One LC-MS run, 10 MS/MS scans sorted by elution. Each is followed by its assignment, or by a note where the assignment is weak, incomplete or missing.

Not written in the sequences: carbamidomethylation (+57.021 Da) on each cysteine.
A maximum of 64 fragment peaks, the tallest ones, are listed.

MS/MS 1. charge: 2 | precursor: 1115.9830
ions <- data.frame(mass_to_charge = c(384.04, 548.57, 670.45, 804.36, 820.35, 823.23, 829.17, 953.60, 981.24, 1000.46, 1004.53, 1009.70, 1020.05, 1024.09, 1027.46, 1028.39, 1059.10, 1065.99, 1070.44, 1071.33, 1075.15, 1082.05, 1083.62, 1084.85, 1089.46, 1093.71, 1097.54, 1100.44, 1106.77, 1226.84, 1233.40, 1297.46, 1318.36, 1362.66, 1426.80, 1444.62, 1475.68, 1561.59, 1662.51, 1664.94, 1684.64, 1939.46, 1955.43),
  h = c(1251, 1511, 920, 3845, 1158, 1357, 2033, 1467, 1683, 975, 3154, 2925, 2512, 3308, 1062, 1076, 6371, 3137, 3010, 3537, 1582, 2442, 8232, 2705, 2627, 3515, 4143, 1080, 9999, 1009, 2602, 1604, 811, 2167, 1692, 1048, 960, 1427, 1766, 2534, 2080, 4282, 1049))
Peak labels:
548.57  y5+
804.36  y7+ +QQ
1004.53  y9+ +AE
1233.40  y11+ +QT
1362.66  y12+ +E
1561.59  y14+ +AQ
1662.51  y15+ +T
1297.46  b11+
1426.80  b12+ +E
1106.77  precursor-H2O++
Likeliest peptide: M[Oxidation]YEQTAQEQTAEQQSADQK isolated at M+1
P(correct): 0.99
Mods: oxidation on M1 | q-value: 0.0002 | Observed mass: 2229.951 Da (M+1 peak)

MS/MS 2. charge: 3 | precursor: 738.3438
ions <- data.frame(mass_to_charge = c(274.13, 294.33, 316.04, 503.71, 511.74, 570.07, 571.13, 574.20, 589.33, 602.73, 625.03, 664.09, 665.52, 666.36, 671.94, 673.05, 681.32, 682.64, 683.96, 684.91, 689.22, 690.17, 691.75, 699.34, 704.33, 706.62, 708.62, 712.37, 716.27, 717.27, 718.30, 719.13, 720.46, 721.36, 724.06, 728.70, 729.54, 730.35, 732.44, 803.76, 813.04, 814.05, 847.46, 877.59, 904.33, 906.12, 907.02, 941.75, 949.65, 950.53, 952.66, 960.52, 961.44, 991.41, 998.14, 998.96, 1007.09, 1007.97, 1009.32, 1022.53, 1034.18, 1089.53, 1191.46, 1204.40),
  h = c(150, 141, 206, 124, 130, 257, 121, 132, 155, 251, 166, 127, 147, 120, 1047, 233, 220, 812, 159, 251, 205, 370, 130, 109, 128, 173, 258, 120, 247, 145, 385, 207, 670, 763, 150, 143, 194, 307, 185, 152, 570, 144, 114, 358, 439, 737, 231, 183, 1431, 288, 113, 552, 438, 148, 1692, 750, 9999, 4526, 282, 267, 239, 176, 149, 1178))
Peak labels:
1022.53  y8+
813.04  y13++
877.59  y14++ +E
906.12  y15++ +G
949.65  y16++ +S
1007.09  y17++ +D
671.94  y17+++
316.04  b3+ +TVD
718.30  b7+
960.52  b17++
1034.18  b18++ +F
998.14  y17-H2O++
719.13  b7+ isotope
Likeliest peptide: TVDSGEEQ[Deamidated]TENEKDKVEFK
P(correct): 0.55
Alternative assignments: TVDSGEEQTEN[Deamidated]EKDKVEFK (0.40)
Positional isomers that this scan does not fully resolve.
Observed mass: 2212.010 Da

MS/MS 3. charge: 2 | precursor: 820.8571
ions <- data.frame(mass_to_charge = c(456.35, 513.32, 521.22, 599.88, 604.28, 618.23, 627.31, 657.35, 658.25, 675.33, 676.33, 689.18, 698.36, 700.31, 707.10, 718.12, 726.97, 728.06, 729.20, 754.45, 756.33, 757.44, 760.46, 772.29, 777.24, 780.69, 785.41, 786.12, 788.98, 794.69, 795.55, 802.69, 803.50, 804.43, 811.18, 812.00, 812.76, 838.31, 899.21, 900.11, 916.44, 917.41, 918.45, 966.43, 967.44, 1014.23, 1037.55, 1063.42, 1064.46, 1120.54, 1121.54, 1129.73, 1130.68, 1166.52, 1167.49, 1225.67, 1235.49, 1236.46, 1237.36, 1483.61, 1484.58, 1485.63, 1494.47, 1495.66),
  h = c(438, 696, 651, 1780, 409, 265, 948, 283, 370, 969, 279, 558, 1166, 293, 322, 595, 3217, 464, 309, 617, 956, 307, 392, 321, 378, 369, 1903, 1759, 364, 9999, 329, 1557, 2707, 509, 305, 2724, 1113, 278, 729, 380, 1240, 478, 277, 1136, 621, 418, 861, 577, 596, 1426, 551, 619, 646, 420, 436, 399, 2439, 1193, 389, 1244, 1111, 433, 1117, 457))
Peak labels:
456.35  y4+
513.32  y5+ +G
627.31  y6+ +N
756.33  y7+ +E
916.44  y8+ +C
1063.42  y9+ +F
1120.54  y10+ +G
1235.49  y11+ +N[Deamidated]
618.23  y11++
698.36  y12++ +C
726.97  y13++ +G
521.22  b5+
1014.23  b9+
1494.47  b14+
1167.49  b11-H2O+
812.00  precursor-H2O++
757.44  y7+ isotope
917.41  y8+ isotope
1121.54  y10+ isotope
1236.46  y11+ isotope
1495.66  b14+ isotope
Likeliest peptide: STGCN[Deamidated]GFCENGPIVK
P(correct): 0.98
Mods: deamidation on N5 | Precursor mass error: +1.6 ppm | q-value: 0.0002 | Observed mass: 1639.700 Da

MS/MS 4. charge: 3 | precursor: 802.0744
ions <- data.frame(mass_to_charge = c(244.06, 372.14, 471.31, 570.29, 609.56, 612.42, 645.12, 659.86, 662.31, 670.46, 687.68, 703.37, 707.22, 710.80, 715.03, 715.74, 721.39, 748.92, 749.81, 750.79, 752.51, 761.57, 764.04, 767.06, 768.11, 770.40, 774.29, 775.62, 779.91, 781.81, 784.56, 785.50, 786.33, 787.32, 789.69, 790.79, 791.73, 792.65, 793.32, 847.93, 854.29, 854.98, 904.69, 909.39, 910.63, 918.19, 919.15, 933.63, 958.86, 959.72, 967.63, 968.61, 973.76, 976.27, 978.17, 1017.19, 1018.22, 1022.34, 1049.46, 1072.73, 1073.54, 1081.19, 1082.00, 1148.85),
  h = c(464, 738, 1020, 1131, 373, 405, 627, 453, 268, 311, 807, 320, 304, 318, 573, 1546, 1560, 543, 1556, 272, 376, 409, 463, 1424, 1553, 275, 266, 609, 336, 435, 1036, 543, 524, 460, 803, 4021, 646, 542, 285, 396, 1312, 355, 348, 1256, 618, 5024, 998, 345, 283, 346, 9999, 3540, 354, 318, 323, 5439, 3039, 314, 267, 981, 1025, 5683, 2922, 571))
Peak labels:
789.69  y13++
854.29  y14++ +Q
918.19  y15++ +Q
967.63  y16++ +V
1017.19  y17++ +V
1081.19  y18++ +Q
721.39  y18+++
244.06  b2+ +N[Deamidated]Q
372.14  b3+ +Q
471.31  b4+ +V
570.29  b5+ +V
909.39  y15-H2O++ or y15-NH3++
Likeliest peptide: N[Deamidated]QQVVQQYQAEVDKQDEILK
P(correct): 0.65
Alternative assignments: NQ[Deamidated]QVVQQYQAEVDKQDEILK (0.20)
Positional isomers that this scan does not fully resolve.
Observed mass: 2403.201 Da

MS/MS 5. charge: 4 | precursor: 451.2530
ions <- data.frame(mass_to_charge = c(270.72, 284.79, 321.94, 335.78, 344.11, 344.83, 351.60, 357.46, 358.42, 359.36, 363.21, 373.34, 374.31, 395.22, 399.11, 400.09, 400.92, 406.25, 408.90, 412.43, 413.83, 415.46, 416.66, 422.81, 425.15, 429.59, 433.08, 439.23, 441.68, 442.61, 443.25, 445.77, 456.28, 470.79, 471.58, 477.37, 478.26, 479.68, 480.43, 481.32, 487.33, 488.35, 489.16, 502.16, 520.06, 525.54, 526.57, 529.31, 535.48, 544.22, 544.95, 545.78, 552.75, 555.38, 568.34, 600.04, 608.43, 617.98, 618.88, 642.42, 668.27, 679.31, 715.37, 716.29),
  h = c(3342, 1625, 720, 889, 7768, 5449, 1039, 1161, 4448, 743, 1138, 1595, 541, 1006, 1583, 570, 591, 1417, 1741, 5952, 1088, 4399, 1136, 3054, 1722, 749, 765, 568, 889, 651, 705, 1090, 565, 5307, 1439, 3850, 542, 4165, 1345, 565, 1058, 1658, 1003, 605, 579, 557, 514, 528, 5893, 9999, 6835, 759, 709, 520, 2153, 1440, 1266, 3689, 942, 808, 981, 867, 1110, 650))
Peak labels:
373.34  y3+ +LIK
488.35  y4+ +N[Deamidated]
415.46  y7++ +NKV
479.68  y8++ +E
617.98  y10++ +FE
412.43  y10+++
568.34  b5+
284.79  b5++
422.81  b7++ +FE
487.33  b8++ +E
608.43  b10++ +NK
477.37  b12+++ +VN[Deamidated]
358.42  b6++ or y6++
544.22  b9++ or y9++
374.31  y3+ isotope
Likeliest peptide: GIHFLFEENKVN[Deamidated]LIK
P(correct): 0.70
Alternative assignments: GIHFLFEEN[Deamidated]KVNLIK (0.30)
Positional isomers that this scan does not fully resolve.
Observed mass: 1800.983 Da

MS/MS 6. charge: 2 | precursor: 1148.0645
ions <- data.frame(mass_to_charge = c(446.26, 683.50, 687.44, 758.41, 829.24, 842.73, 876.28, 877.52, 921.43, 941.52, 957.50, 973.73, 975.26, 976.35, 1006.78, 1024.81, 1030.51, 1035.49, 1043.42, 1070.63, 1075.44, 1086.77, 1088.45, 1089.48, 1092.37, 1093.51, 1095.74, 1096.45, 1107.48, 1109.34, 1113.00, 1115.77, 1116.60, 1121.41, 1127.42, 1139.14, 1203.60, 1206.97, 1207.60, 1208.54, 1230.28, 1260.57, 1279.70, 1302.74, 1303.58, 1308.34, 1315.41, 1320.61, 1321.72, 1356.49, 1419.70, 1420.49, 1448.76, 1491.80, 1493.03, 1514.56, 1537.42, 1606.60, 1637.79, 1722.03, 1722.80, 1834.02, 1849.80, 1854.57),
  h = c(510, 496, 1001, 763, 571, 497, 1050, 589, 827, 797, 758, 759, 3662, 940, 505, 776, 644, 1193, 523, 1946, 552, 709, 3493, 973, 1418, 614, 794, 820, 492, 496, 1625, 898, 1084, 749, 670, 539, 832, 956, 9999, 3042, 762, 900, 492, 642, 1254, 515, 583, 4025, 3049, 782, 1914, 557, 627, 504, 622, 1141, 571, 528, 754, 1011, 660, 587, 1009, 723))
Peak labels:
446.26  y4+
687.44  y6+ +LQ
758.41  y7+ +A
921.43  y8+ +Y
1035.49  y9+ +N
1092.37  y10+ +G
1207.60  y11+ +N[Deamidated]
1320.61  y12+ +I
1419.70  y13+ +V
1637.79  y15+ +M[Oxidation]A
876.28  b8+
975.26  b9+ +V
1088.45  b10+ +I
1203.60  b11+ +N[Deamidated]
1260.57  b12+ +G
1849.80  b17+
1075.44  y10-NH3+
1302.74  y12-H2O+
1303.58  y12-NH3+
957.50  b9-H2O+
1356.49  b13-H2O+
1139.14  precursor-H2O++
976.35  b9+ isotope
1089.48  b10+ isotope
1093.51  y10+ isotope
1208.54  y11+ isotope
1321.72  y12+ isotope
Likeliest peptide: SLQDVDM[Oxidation]AVIN[Deamidated]GNYALQADLK
P(correct): 0.99
Mods: oxidation on M7 and deamidation on N11 | Precursor mass error: +1.9 ppm | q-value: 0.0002 | Observed mass: 2294.114 Da

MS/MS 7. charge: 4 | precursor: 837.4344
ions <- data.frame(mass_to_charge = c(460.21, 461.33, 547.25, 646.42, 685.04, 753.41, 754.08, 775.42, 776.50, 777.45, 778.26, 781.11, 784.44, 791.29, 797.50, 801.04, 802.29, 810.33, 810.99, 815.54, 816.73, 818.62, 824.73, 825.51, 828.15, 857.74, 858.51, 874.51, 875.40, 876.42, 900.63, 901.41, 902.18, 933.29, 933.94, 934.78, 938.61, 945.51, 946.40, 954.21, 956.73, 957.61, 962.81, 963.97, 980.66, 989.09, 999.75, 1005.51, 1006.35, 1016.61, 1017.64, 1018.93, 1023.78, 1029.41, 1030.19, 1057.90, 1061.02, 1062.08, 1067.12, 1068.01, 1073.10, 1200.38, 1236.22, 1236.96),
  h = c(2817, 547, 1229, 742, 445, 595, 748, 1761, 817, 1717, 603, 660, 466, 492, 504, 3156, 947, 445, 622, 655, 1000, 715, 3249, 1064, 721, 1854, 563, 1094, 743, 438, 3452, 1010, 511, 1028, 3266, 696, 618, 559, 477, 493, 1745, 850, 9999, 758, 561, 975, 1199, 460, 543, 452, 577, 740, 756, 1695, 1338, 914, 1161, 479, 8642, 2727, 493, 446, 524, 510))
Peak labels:
460.21  y4+
547.25  y5+ +S
646.42  y6+ +V
775.42  y7+ +E
874.51  y8+ +V
945.51  y9+ +A
1016.61  y10+ +A
938.61  b18++
989.09  b19++ +T
1073.10  b21++ +PA
801.04  b24+++ +LAA
1236.22  b25++ +A
824.73  b25+++
857.74  b26+++ +V
900.63  b27+++ +E
962.81  b29+++ +VS
1067.12  b32+++ +EAL
461.33  y4+ isotope
776.50  y7+ isotope
Likeliest peptide: VKEGDEAYKPQSGGNPAFTPALAAAVEVSEALK isolated at M+2
P(correct): 0.99
Mods: none | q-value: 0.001 | Observed mass: 3345.708 Da (M+2 peak)

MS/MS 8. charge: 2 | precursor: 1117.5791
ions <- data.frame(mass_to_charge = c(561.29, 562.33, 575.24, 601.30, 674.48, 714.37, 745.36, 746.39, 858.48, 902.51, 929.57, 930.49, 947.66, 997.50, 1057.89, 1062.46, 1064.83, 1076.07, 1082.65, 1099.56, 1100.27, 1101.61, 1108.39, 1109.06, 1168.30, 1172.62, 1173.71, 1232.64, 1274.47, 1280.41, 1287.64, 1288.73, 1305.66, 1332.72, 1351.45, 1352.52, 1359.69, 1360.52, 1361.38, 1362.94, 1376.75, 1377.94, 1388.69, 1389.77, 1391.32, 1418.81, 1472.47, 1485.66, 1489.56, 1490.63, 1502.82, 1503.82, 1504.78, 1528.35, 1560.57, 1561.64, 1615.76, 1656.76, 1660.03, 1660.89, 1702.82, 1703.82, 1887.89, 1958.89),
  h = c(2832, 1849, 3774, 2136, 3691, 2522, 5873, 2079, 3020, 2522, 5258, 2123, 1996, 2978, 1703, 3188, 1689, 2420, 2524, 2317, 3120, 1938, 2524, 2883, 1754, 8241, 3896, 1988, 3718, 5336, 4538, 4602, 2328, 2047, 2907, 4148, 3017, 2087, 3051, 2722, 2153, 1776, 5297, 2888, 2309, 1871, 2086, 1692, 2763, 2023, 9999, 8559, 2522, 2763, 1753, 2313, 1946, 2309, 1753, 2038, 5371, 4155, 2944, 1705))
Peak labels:
561.29  y5+
674.48  y6+ +L
745.36  y7+ +A
858.48  y8+ +L
929.57  y9+ +A
1172.62  y11+ +N[Deamidated]Q
1287.64  y12+ +D
1388.69  y13+ +T
1502.82  y14+ +N
1615.76  y15+ +I
1702.82  y16+ +S
1062.46  b10+
1305.66  b12+ +N[Deamidated]Q
1489.56  b14+ +AL
1560.57  b15+ +A
1887.89  b18+ +LTL
1958.89  b19+ +A
1485.66  y14-NH3+
601.30  b6-H2O+
714.37  b7-H2O+
1656.76  b16-NH3+
1108.39  precursor-H2O++
746.39  y7+ isotope
1173.71  y11+ isotope
1288.73  y12+ isotope
1389.77  y13+ isotope
1490.63  b14+ isotope
1503.82  y14+ isotope
1703.82  y16+ isotope
Likeliest peptide: GVDFISINTDN[Deamidated]QALALTLAEK
P(correct): 0.85
Alternative assignments: GVDFISINTDNQ[Deamidated]ALALTLAEK (0.10)
Positional isomers that this scan does not fully resolve.
Mods: deamidation on N11 | Precursor mass error: -1.9 ppm | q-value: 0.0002 | Observed mass: 2233.144 Da

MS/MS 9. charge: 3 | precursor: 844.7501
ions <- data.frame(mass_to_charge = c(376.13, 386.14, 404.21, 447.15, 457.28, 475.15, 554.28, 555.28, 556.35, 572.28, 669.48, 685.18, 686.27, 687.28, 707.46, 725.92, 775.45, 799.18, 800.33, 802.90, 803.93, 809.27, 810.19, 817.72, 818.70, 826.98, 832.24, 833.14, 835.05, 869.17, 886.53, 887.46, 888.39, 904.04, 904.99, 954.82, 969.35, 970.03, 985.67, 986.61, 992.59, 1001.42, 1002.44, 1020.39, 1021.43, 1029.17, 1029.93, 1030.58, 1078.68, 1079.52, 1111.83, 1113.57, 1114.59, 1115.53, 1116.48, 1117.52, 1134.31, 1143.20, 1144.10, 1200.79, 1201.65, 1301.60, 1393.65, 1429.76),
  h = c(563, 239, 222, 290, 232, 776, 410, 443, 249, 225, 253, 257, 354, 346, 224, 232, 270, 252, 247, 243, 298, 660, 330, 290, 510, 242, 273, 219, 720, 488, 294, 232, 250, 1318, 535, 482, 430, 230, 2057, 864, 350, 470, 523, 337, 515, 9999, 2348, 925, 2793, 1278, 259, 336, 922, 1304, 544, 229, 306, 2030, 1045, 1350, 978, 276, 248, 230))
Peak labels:
669.48  y13++
725.92  y14++ +L
775.45  y15++ +V
904.04  y17++ +QE
985.67  y18++ +Y
1029.17  y19++ +S
1078.68  y20++ +V
1143.20  y21++ +E
1200.79  y22++ +D
376.13  b3+ +MDE
475.15  b4+ +V
Likeliest peptide: MDEVSYQEVLEMASLGAGVLHPR isolated at M+1
P(correct): 0.90
Mods: none | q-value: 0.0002 | Observed mass: 2531.228 Da (M+1 peak)

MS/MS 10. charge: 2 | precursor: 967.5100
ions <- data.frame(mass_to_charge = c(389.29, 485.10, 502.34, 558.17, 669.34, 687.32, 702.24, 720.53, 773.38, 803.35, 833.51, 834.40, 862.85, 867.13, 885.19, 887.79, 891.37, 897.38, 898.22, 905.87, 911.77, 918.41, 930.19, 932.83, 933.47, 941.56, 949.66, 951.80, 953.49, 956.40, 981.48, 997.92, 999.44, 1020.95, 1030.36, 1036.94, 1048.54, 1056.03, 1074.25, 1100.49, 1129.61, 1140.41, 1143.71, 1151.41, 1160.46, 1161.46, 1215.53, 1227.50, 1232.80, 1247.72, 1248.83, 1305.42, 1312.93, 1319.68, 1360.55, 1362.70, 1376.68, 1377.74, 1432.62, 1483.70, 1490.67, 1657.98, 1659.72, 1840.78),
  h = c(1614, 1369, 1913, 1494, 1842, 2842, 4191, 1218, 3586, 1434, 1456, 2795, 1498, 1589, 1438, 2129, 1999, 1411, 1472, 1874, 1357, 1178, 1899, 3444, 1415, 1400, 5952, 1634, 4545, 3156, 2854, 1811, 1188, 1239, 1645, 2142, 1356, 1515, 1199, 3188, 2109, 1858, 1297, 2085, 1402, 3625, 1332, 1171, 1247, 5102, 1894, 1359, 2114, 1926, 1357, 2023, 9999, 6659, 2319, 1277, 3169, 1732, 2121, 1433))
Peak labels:
389.29  y3+ +IEK
502.34  y4+ +L
702.24  y6+ +EA
773.38  y7+ +A
1100.49  y10+ +DVI
1247.72  y11+ +F
1376.68  y12+ +E
558.17  b5+
687.32  b6+ +E
834.40  b7+ +F
949.66  b8+ +D
1048.54  b9+ +V
1161.46  b10+ +I
1232.80  b11+ +A
1432.62  b13+ +EA
669.34  b6-H2O+
1030.36  b9-H2O+
1215.53  b11-NH3+
1248.83  y11+ isotope
1377.74  y12+ isotope
Likeliest peptide: SN[Deamidated]ELLEFDVIAEALIEK
P(correct): 0.70
Observed mass: 1933.005 Da

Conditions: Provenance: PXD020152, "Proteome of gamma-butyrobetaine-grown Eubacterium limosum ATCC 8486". The biological source of the sample is Eubacterium limosum. Proteome of Eubacterium limosum grown on gamma-butyrobetaine to identify enzymes for its demethylation. Four biological replicate cultures were analyzed; comparison to lactate-grown cells comes from earlier datasets. Experimental condition: strain: ATCC 8486; genome: CP019962.1; material: cells; treatment: gamma-butyrobetaine as growth substrate; dose: 50 mM; medium: defined anaerobic low salt medium. The peptides result from digestion with trypsin. Instrument for these spectra: Orbitrap Fusion. The fragment scans are low resolution (about ±0.5 m/z).